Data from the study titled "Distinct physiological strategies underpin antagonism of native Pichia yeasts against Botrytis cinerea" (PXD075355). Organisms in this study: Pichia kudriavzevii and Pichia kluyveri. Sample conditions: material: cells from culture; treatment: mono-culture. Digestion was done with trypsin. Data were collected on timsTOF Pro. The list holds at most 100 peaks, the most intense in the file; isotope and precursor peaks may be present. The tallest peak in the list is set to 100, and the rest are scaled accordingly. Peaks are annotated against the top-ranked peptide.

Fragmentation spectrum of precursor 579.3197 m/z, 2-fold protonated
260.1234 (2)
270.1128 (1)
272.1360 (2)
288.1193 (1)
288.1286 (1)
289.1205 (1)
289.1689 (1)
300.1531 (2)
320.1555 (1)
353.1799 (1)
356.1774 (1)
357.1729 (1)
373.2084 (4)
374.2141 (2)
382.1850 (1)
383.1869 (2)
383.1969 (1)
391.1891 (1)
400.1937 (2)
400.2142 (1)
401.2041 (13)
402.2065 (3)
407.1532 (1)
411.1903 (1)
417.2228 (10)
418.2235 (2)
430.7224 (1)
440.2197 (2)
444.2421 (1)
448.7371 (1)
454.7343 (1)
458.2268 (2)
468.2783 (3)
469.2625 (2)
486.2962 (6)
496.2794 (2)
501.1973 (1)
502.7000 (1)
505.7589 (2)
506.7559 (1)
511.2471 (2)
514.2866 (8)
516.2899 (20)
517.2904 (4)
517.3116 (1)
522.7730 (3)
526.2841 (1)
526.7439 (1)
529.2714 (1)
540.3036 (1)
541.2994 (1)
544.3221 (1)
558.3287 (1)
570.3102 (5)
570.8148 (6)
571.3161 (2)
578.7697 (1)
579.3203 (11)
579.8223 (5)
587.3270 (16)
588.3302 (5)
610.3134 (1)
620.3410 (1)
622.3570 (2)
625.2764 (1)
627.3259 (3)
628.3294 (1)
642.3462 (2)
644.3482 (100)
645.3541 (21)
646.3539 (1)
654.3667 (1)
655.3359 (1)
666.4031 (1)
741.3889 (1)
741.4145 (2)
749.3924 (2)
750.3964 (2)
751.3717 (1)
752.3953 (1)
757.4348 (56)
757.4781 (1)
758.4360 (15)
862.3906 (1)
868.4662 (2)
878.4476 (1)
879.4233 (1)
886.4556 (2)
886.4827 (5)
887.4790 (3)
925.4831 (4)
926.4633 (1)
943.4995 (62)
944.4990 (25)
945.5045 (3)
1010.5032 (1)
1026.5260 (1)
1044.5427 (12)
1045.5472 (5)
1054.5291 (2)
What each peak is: none made
Rank 1: unknown
Neutral mass: 1156.625 Da